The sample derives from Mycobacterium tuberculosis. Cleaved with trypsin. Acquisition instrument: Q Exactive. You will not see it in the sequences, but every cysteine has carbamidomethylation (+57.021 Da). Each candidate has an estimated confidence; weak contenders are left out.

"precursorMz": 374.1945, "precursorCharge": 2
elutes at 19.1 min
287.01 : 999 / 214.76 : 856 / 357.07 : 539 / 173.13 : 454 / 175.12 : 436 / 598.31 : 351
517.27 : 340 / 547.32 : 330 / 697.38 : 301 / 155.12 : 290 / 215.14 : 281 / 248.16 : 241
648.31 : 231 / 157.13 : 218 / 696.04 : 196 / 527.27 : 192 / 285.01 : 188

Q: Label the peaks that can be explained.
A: 175.12: y1 | 517.27: y5 | 648.31: y6

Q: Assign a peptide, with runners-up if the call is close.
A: VMEAAAR 95%

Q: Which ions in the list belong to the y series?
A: y1, y5 and y6.

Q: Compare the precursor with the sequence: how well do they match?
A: By calculation the m/z is 374.1945, which means an error of -0.1 ppm.